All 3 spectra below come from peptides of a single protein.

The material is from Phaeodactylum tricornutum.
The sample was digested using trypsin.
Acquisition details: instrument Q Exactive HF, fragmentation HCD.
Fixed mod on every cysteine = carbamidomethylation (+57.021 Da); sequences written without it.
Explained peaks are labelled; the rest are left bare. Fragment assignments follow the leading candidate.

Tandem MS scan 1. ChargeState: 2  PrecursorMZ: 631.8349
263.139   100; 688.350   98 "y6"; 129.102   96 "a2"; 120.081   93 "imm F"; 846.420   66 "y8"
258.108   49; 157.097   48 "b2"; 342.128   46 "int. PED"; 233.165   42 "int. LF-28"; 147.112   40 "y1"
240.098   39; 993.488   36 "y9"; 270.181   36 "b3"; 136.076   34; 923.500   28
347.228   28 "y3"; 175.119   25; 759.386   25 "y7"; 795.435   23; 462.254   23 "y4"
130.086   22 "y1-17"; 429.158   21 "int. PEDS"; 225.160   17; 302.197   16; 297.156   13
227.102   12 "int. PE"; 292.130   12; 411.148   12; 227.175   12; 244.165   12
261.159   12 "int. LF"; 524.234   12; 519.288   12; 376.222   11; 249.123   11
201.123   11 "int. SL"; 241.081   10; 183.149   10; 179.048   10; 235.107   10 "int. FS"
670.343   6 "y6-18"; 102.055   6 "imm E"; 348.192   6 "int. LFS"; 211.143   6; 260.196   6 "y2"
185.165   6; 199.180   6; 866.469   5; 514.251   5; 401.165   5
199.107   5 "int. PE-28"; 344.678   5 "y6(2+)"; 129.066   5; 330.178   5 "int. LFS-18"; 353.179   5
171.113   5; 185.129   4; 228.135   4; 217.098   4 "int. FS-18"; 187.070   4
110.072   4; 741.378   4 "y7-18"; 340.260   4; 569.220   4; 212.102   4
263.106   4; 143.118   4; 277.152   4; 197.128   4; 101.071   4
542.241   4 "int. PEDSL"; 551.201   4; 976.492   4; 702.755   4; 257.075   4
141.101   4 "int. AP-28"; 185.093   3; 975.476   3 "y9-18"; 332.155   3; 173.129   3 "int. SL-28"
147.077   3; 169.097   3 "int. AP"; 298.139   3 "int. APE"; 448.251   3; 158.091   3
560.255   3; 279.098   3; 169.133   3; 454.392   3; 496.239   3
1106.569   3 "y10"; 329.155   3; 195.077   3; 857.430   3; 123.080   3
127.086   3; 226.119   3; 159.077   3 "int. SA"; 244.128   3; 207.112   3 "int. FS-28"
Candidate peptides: {"GVLFSAPEDSLK": "99%"}

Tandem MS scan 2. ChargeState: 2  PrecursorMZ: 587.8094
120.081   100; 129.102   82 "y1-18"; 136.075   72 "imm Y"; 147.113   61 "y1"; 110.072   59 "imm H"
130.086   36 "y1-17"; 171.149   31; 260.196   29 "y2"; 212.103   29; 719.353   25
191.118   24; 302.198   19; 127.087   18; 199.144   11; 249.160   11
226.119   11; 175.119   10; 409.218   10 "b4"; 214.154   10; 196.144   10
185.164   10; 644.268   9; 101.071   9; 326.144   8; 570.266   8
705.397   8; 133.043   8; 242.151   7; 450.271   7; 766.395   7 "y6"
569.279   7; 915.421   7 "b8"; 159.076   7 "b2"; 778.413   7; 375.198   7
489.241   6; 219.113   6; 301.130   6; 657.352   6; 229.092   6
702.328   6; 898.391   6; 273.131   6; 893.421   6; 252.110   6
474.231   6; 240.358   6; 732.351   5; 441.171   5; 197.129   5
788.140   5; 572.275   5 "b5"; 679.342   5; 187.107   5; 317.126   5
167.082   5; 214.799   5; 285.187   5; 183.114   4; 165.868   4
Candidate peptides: {"TGIHYEVDLK": "99%"}

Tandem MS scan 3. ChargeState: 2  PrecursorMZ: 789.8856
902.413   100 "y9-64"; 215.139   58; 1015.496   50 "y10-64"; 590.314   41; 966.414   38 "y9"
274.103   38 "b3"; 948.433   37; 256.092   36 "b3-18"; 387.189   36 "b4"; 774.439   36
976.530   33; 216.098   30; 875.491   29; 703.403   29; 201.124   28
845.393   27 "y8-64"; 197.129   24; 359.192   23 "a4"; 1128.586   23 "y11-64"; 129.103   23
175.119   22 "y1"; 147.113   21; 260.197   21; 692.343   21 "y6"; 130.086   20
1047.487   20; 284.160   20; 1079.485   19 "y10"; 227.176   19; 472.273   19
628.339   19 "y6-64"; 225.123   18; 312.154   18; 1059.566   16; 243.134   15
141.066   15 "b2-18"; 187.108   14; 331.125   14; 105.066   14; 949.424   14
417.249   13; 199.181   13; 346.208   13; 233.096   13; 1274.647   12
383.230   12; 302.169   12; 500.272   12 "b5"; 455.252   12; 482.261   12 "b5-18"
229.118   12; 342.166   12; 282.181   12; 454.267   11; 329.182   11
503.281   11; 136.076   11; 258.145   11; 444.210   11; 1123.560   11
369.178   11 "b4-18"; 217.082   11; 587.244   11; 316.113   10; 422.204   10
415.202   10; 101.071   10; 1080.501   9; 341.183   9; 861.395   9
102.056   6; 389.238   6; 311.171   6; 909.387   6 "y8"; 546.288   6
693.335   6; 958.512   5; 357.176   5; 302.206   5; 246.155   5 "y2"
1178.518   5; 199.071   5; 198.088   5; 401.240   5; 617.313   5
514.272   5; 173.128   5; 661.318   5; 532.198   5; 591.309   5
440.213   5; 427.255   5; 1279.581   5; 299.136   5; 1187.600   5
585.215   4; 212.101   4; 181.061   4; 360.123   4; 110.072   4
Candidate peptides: {"GTDILLGGCPTTM[Oxidation]AR": "99%"}

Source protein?
Protein translocase subunit SecA (secA, B7FNY2).

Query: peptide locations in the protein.
TGIHYEVDLK (257-266), GTDILLGGCPTTMAR (514-528), GVLFSAPEDSLK (752-763).

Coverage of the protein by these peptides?
Of the 935 residues in the protein, the peptides cover 37, or 4%.